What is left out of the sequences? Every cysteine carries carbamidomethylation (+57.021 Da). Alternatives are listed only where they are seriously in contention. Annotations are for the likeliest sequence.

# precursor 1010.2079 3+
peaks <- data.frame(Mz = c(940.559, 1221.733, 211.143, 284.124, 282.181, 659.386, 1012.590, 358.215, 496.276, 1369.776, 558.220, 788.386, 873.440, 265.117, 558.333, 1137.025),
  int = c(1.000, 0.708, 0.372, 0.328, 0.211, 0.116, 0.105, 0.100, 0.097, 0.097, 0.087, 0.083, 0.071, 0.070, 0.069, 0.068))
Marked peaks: 558.333: y5 | 659.386: y6 +T | 940.559: y9 +PAI | 1221.733: y12 +PLA | 788.386: b7 | 558.220: b5-H2O | 265.117: a2 | 211.143: internal LP | 282.181: internal PLA | 284.124: internal PAD | 358.215: internal PLF | 496.276: internal PADVL
Assignment: EYPADVLPLFVAETDFPLAPAITAALQR
How sure: 0.60

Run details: The sample under study is from Microbacterium sp. Conditions of this sample: strain: HG3. The digest was prepared with trypsin. MS/MS acquired on Q Exactive HF.